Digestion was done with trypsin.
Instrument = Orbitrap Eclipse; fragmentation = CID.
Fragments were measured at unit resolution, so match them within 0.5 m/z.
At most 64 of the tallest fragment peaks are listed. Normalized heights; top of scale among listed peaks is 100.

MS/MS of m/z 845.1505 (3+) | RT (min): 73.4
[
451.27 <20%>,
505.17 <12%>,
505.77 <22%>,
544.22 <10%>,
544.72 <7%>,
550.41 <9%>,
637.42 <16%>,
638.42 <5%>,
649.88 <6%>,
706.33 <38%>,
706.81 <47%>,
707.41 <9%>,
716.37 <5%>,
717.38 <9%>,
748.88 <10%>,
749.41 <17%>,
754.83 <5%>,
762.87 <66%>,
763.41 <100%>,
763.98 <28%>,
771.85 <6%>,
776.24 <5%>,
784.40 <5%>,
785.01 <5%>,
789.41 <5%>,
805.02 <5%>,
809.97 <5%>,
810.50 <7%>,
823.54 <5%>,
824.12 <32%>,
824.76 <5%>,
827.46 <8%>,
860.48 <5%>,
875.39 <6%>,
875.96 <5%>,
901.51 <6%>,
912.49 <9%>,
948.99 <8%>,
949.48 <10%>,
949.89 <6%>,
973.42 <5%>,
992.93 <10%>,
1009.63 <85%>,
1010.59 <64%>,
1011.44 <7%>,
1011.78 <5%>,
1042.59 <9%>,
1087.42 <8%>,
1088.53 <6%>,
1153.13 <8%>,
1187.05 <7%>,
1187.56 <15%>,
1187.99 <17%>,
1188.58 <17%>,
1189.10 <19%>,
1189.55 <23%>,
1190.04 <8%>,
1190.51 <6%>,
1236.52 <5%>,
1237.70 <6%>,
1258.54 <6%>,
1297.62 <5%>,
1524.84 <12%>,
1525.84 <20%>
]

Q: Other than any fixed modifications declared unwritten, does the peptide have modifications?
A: Yes, the peptide bears a TMTpro tag on the N-terminus and a TMTpro tag on K18.

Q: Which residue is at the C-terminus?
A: K, lysine.

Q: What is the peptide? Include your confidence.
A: [+304.2071]-RNPQTGEPINIPAGFSVK[+304.2071] (firm, 99%)

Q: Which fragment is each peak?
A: 451.27 y1; 505.77 y7^2; 544.22 b7^2; 550.41 y2; 637.42 y3; 638.42 y3 13C; 706.81 b10^2; 763.41 b11^2; 784.40 y4; 823.54 y5-18; 875.39 b14^2; 901.51 b5; 912.49 y6; 949.48 b15^2; 992.93 b16^2; 1009.63 y7; 1010.59 y7 13C; 1087.42 b7; 1088.53 b7 13C; 1297.62 b9; 1524.84 b11

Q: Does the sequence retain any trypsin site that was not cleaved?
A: 1, on the C-terminal side of R1.

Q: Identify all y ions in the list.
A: y1, y2, y3, y4, y6 and y7.